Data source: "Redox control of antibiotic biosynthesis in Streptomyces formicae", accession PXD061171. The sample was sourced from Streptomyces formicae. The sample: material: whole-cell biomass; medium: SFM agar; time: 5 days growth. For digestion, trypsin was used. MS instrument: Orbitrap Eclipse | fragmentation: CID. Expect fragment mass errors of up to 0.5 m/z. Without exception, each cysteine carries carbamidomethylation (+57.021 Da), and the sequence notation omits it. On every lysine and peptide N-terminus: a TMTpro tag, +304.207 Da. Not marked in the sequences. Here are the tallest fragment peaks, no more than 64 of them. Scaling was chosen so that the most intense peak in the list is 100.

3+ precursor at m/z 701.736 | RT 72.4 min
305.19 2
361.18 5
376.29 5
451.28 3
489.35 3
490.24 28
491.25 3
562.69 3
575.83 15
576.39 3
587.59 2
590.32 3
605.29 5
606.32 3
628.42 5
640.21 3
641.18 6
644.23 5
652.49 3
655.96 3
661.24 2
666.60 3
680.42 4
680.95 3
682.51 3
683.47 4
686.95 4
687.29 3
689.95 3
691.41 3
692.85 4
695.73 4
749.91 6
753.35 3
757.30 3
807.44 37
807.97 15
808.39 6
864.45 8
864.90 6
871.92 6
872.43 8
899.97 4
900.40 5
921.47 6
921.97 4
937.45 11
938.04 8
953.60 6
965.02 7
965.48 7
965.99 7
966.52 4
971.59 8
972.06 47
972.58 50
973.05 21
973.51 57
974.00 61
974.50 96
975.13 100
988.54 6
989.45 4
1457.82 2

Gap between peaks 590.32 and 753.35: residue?
The spacing comes out at 163.03. That corresponds to tyrosine (Y), residue mass 163.06.

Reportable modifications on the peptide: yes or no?
The answer is no.

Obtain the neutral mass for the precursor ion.
Take the m/z, subtract 1.00728, multiply what remains by 3, and you get 2102.186 Da.

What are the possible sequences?
AITYAELKDEVSR, firm

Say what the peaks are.
361.18,y3
490.24,y4
605.29,y5
575.83,y7^2
864.45,y12^2
376.29,b1
489.35,b2
590.32,b3
753.35,b4
953.60,b6
807.44,b9^2
965.02,b12^2
491.25,y4 isotope

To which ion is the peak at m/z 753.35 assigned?
That peak, m/z 753.35, is b4: the first 4 residues (AITY), charge 1+.

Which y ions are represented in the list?
y3, y4, y5, y7 and y12.

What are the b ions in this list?
b1, b2, b3, b4, b6, b9 and b12.